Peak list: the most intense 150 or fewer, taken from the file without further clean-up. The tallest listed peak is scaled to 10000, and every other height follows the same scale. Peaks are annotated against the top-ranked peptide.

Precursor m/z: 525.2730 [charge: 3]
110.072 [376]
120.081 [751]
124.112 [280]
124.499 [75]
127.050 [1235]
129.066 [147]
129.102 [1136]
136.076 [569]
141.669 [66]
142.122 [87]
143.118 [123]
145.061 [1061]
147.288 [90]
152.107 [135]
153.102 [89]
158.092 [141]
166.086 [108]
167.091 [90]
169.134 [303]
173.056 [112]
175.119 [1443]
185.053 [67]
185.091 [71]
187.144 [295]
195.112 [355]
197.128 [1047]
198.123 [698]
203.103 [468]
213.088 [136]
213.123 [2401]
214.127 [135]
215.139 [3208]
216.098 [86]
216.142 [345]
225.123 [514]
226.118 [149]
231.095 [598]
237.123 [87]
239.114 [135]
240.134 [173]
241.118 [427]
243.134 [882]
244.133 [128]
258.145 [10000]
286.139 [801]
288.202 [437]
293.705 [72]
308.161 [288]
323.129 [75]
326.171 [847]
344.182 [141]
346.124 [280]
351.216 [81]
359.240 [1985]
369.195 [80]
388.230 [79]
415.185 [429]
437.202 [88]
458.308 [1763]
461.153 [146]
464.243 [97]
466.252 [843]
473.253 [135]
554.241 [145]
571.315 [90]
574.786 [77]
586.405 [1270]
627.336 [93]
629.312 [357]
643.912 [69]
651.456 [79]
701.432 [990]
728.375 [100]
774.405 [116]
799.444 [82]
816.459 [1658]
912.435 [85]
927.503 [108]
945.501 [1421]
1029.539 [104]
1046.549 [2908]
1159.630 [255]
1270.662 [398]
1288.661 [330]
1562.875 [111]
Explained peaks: 175.119: y1; 288.202: y2; 359.240: y3; 458.308: y4; 586.405: y5; 293.705: y5(2+); 701.432: y6; 351.216: y6(2+); 816.459: y7; 945.501: y8; 473.253: y8(2+); 1046.549: y9; 1159.630: y10; 173.056: b1; 286.139: b2; 415.185: b3; 629.312: b5; 158.092: y1-17; 464.243: y8-18(2+); 571.315: y10-18(2+); 1270.662: y11-18; 145.061: a1; 258.145: a2; 187.144: internal-LT-28; 197.128: internal-LT-18; 203.103: internal-TE-28; 213.088: internal-TE-18; 215.139: internal-LT; 225.123: internal-IE-18; 231.095: internal-TE; 243.134: internal-IE; 326.171: internal-ELT-18; 344.182: internal-ELT; 346.124: internal-TED; 461.153: internal-TEDD; 216.142: internal-LT 13C
Leading candidate: [Carbamidomethyl]-DIELTEDDKVALR (confidence 90%)
Modified residues: carbamidomethylation on the N-terminus
Molecular formula: C66H112N18O26
Monoisotopic mass: 1572.7995 Da
Explained intensity: 73%

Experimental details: Taxonomy: Verticillium dahliae JR2. Mycelium grown 5 days in potato dextrose medium; protein extraction, GFP-Trap agarose pull-down, chloroform-methanol extraction, trypsin digest with RapiGest, StageTip cleanup; nanoLC-MS/MS on Q Exactive HF (HCD), MaxQuant/Perseus label-free analysis. Proteolysis was carried out with trypsin. Spectra were acquired on Q Exactive HF. Processing: isotope clusters collapsed and converted to charge 1; other peaks left as measured.